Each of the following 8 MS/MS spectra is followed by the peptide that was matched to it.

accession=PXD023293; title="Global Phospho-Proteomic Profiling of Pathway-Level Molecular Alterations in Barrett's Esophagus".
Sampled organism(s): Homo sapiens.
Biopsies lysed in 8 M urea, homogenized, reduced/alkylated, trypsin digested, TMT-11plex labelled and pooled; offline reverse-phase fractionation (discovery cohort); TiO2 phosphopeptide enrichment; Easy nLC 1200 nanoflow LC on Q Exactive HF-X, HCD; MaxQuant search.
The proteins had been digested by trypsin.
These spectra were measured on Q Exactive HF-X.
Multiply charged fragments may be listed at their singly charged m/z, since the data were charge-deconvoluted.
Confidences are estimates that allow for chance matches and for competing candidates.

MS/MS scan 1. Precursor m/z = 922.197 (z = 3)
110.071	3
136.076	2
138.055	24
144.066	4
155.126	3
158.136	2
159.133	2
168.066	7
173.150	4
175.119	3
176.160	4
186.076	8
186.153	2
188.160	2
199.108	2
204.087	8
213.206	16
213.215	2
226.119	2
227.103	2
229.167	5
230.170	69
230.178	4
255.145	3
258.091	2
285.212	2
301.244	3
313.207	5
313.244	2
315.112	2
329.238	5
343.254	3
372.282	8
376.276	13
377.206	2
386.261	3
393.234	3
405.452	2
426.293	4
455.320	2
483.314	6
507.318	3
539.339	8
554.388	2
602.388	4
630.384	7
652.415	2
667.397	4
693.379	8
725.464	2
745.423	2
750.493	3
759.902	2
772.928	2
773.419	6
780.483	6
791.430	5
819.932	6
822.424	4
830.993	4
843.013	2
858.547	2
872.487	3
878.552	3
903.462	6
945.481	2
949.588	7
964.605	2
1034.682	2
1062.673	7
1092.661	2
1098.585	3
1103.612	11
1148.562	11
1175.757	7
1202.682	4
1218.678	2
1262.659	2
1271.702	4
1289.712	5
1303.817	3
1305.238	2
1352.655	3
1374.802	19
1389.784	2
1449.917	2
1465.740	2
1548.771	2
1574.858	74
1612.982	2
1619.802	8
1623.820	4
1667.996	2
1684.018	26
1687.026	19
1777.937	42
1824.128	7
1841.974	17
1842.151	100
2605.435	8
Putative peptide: (tmt)-VK(tmt)GDMDVSVPK(tmt)VEGEMK(tmt)
Probability: 90%
Alternative assignments: none close
Assignments:
* 376.276 = y1
* 507.318 = y2
* 693.379 = y4
* 822.424 = y5
* 830.993 = y11(2+)
* 1218.678 = y16(2+)
* 329.238 = b1
* 858.547 = b4
* 1389.784 = b9
* 301.244 = a1
* 230.170 = cleaved tag

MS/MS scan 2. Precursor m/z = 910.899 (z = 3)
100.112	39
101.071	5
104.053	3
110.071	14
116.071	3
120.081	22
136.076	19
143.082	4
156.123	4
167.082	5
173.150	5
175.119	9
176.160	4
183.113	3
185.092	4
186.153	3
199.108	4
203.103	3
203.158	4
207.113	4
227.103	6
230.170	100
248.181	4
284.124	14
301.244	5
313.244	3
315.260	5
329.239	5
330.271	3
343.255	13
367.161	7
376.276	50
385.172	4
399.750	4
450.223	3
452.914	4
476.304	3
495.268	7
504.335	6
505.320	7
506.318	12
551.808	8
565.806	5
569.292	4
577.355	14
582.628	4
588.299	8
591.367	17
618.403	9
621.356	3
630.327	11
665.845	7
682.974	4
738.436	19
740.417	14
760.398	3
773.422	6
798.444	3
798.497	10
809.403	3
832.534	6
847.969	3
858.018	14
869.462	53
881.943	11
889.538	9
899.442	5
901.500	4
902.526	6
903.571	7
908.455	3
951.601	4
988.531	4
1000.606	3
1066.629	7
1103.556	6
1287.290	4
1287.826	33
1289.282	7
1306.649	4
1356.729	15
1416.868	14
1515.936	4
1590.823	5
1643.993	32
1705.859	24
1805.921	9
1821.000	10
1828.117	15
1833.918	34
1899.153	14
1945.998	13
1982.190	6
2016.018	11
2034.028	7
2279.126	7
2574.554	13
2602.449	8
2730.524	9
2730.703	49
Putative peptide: (tmt)-VK(tmt)K(tmt)EDEVQAIATLIEK(tmt)
Probability: 99%
Alternative assignments: none close
Assignments:
* 376.276 = y1
* 505.320 = y2
* 618.403 = y3
* 832.534 = y5
* 903.571 = y6
* 329.239 = b1
* 1287.826 = b5
* 1416.868 = b6
* 1515.936 = b7
* 1643.993 = b8
* 858.018 = b9(2+)
* 1828.117 = b10
* 1899.153 = b11
* 1000.606 = b12(2+)
* 1982.190 = b12-H2O
* 301.244 = a1
* 101.071 = imm. Q
* 230.170 = cleaved tag

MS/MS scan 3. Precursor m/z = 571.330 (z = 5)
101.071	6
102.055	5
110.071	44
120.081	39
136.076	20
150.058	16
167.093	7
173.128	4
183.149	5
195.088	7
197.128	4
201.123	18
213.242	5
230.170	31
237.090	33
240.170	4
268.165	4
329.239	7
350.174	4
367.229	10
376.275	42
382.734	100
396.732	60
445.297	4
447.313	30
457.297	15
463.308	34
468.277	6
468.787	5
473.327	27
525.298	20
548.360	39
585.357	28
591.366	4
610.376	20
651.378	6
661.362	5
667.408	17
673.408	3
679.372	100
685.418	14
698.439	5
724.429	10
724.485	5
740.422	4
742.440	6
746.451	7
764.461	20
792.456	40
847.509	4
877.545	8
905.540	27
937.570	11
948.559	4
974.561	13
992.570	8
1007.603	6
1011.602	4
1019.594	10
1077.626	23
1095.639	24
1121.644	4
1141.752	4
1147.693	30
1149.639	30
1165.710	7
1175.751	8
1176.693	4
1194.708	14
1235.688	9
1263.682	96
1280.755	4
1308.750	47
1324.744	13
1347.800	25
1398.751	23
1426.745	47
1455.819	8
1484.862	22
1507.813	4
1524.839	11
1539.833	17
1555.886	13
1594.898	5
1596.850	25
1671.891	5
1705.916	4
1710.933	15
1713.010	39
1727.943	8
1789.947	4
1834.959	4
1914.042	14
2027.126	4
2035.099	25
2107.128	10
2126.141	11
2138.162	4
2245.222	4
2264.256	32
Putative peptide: (tmt)-VQQLQISVDQHGDNLK(tmt)NTK(tmt)
Probability: 90%
Alternative assignments: none close
Assignments:
* 376.275 = y1
* 591.366 = y3
* 1175.751 = y6
* 1347.800 = y8
* 1484.862 = y9
* 1727.943 = y11
* 1914.042 = y13
* 2027.126 = y14
* 329.239 = b1
* 457.297 = b2
* 585.357 = b3
* 698.439 = b4
* 1594.898 = y10-H2O
* 2138.162 = y15-NH3
* 2245.222 = b16-NH3
* 101.071 = imm. Q
* 110.071 = imm. H
* 230.170 = cleaved tag

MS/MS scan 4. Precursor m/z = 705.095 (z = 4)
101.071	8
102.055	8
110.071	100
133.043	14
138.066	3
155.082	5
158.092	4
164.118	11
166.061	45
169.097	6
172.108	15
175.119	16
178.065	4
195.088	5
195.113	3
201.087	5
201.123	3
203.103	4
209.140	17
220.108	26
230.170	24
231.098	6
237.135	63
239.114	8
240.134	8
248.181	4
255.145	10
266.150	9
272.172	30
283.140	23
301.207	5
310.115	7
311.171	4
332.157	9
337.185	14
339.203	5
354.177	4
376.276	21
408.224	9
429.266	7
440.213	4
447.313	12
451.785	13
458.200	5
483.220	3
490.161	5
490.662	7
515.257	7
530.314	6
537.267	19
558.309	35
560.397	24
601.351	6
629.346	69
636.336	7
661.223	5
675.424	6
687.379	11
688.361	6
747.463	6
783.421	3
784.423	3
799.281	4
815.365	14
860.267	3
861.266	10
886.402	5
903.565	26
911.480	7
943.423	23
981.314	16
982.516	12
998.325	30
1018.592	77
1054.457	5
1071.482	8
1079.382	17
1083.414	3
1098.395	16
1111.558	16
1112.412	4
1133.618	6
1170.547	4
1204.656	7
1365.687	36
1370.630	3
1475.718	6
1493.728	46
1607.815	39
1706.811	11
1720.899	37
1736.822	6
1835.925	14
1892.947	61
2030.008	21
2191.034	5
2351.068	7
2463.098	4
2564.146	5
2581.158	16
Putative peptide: (tmt)-AQEAPGQAEPPAAAEVQGAGNENEPR
Probability: 99%
Alternative assignments: none close
Assignments:
* 175.119 = y1
* 272.172 = y2
* 515.257 = y4
* 815.365 = y7
* 886.402 = y8
* 943.423 = y9
* 1071.482 = y10
* 1170.547 = y11
* 1370.630 = y13
* 1706.811 = y17
* 301.207 = b1
* 429.266 = b2
* 558.309 = b3
* 629.346 = b4
* 783.421 = b6
* 911.480 = b7
* 982.516 = b8
* 1111.558 = b9
* 158.092 = y1-NH3
* 255.145 = y2-NH3
* 1054.457 = y10-NH3
* 530.314 = a3
* 601.351 = a4
* 240.134 = internal PAA
* 266.150 = internal PPA
* 283.140 = internal PGQ
* 311.171 = internal PAAA
* 337.185 = internal PPAA
* 354.177 = internal APGQ
* 408.224 = internal PPAAA
* 440.213 = internal PAAAE
* 483.220 = internal PGQAE
* 537.267 = internal PPAAAE
* 101.071 = imm. Q
* 102.055 = imm. E
* 230.170 = cleaved tag

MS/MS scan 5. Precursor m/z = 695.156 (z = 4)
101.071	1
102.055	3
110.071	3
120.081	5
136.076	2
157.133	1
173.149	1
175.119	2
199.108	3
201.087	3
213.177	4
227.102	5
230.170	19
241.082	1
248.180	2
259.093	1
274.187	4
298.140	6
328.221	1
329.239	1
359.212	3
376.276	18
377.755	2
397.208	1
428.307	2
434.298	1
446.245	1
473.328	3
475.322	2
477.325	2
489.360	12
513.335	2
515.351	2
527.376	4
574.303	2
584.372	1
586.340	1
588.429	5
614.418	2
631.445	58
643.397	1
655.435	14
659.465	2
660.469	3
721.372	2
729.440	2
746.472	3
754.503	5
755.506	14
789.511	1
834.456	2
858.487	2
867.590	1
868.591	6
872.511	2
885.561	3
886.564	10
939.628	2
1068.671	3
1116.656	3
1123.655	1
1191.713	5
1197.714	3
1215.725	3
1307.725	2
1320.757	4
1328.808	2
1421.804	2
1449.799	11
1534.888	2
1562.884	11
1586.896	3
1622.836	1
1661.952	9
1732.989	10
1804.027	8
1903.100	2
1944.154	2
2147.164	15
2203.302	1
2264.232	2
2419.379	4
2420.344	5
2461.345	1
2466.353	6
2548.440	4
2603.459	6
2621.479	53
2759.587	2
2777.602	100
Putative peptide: (tmt)-ESQFLK(tmt)EELVAAVEDVRK(tmt)
Probability: 99%
Alternative assignments: none close
Assignments:
* 376.276 = y1
* 631.445 = y3
* 746.472 = y4
* 1116.656 = y8
* 1215.725 = y9
* 1328.808 = y10
* 1586.896 = y12
* 1944.154 = y13
* 2419.379 = y17
* 359.212 = b1
* 446.245 = b2
* 574.303 = b3
* 721.372 = b4
* 834.456 = b5
* 1191.713 = b6
* 1320.757 = b7
* 1449.799 = b8
* 1562.884 = b9
* 1661.952 = b10
* 1732.989 = b11
* 1804.027 = b12
* 1903.100 = b13
* 2147.164 = b15
* 515.351 = y2-NH3
* 614.418 = y3-NH3
* 858.487 = y5-NH3
* 1197.714 = y9-H2O
* 1421.804 = a8
* 1534.888 = a9
* 2777.602 = parent
* 101.071 = imm. Q
* 102.055 = imm. E
* 120.081 = imm. F
* 230.170 = cleaved tag

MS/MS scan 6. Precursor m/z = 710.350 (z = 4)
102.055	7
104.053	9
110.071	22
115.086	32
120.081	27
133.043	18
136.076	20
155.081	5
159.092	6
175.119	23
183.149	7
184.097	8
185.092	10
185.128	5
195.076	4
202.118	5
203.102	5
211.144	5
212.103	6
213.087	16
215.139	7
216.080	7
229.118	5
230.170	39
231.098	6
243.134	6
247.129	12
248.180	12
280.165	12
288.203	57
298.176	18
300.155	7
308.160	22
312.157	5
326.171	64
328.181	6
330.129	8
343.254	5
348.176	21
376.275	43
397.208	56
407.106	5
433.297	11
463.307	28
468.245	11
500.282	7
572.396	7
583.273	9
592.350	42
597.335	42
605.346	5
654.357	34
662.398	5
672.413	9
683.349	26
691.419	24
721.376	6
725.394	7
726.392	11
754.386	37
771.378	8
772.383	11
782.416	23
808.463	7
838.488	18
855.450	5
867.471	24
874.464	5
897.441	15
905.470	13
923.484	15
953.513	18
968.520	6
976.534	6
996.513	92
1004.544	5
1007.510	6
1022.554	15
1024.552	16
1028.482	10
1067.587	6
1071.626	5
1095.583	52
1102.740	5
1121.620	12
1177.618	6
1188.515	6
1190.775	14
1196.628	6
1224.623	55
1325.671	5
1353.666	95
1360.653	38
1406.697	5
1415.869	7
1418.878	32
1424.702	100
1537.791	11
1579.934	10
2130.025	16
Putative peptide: (tmt)-C(cam)VGHALEVEEALLC(cam)MDGAGPPDLR
Probability: 99%
Alternative assignments: none close
Assignments:
* 175.119 = y1
* 288.203 = y2
* 202.118 = y3(2+)
* 500.282 = y4
* 597.335 = y5
* 654.357 = y6
* 725.394 = y7
* 782.416 = y8
* 897.441 = y9
* 1028.482 = y10
* 1188.515 = y11
* 683.349 = b4
* 754.386 = b5
* 867.471 = b6
* 996.513 = b7
* 1095.583 = b8
* 1224.623 = b9
* 1353.666 = b10
* 1424.702 = b11
* 1537.791 = b12
* 1406.697 = b11-H2O
* 726.392 = a5
* 968.520 = a7
* 1067.587 = a8
* 1196.628 = a9
* 1325.671 = a10
* 155.081 = internal GP
* 185.092 = internal PD-CO
* 185.128 = internal AL
* 213.087 = internal PD
* 215.139 = internal LE-CO
* 229.118 = internal EV
* 243.134 = internal LE
* 326.171 = internal PDL
* 330.129 = internal EEA
* 407.106 = internal C(cam)MD
* 102.055 = imm. E
* 104.053 = imm. M
* 110.071 = imm. H
* 133.043 = imm. C(cam)
* 230.170 = cleaved tag

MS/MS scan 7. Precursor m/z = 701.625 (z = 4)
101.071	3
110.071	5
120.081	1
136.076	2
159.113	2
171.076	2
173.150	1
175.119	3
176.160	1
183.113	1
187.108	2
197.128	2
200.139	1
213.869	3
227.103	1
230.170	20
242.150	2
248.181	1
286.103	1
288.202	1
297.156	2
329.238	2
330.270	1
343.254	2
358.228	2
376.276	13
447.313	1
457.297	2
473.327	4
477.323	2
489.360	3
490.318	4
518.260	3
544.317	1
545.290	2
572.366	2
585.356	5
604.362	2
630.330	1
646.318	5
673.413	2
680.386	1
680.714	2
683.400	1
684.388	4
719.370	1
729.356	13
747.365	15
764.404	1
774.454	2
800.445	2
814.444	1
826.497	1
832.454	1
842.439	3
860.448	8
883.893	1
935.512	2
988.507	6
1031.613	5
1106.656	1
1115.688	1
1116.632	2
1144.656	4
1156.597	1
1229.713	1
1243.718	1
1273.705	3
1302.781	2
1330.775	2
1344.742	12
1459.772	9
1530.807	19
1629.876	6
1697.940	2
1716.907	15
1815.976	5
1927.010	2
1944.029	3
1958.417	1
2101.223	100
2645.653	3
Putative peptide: (tmt)-QC(cam)QTLQVSVADAEQRGENALK(tmt)
Probability: 99%
Alternative assignments: none close
Assignments:
* 376.276 = y1
* 489.360 = y2
* 1144.656 = y8
* 1273.705 = y9
* 1344.742 = y10
* 1459.772 = y11
* 1629.876 = y13
* 1716.907 = y14
* 1815.976 = y15
* 1944.029 = y16
* 358.228 = b1
* 518.260 = b2
* 646.318 = b3
* 747.365 = b4
* 860.448 = b5
* 988.507 = b6
* 1927.010 = y16-NH3
* 729.356 = b4-H2O
* 842.439 = b5-H2O
* 1156.597 = b8-H2O
* 719.370 = a4
* 832.454 = a5
* 101.071 = imm. Q
* 230.170 = cleaved tag

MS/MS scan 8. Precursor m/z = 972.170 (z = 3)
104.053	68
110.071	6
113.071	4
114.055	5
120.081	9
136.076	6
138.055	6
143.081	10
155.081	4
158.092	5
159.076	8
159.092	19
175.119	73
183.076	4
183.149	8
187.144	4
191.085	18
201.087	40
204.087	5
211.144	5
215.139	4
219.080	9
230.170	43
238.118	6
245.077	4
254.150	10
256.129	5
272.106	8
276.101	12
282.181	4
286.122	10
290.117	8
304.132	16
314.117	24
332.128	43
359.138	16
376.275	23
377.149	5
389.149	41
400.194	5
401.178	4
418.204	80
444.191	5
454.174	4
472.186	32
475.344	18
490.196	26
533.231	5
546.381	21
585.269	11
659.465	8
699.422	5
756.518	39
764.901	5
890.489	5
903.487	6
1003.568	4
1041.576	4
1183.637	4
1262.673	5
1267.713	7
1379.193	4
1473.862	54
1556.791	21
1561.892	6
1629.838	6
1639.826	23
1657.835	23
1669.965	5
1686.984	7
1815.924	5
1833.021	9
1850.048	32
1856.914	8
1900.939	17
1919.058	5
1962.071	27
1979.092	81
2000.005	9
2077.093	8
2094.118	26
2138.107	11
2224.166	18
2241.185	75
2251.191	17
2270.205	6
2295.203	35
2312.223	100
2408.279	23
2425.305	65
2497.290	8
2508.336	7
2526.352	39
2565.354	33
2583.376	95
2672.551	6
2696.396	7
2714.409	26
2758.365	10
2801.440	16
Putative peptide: (ac)-ASMGTLAFDEYGRPFLIIK(tmt)DQDR
Probability: 99%
Alternative assignments: none close
Assignments:
* 175.119 = y1
* 418.204 = y3
* 533.231 = y4
* 890.489 = y5
* 1003.568 = y6
* 1473.862 = y10
* 1686.984 = y12
* 1850.048 = y13
* 1979.092 = y14
* 2094.118 = y15
* 2241.185 = y16
* 2312.223 = y17
* 2425.305 = y18
* 2526.352 = y19
* 2583.376 = y20
* 2714.409 = y21
* 2801.440 = y22
* 114.055 = b1
* 201.087 = b2
* 332.128 = b3
* 389.149 = b4
* 490.196 = b5
* 2497.290 = b20
* 158.092 = y1-NH3
* 400.194 = y3-H2O
* 401.178 = y3-NH3
* 1669.965 = y12-NH3
* 1833.021 = y13-NH3
* 1962.071 = y14-NH3
* 2077.093 = y15-NH3
* 2224.166 = y16-NH3
* 2295.203 = y17-NH3
* 2408.279 = y18-NH3
* 2508.336 = y19-H2O
* 2565.354 = y20-H2O
* 2696.396 = y21-H2O
* 183.076 = b2-H2O
* 314.117 = b3-H2O
* 472.186 = b5-H2O
* 585.269 = b6-H2O
* 304.132 = a3
* 159.076 = internal GT
* 187.144 = internal TL-CO
* 191.085 = internal SM-CO
* 215.139 = internal TL
* 219.080 = internal SM
* 245.077 = internal DE
* 272.106 = internal MGT-H2O
* 276.101 = internal SMG
* 290.117 = internal MGT
* 377.149 = internal SMGT
* 104.053 = imm. M
* 120.081 = imm. F
* 136.076 = imm. Y
* 230.170 = cleaved tag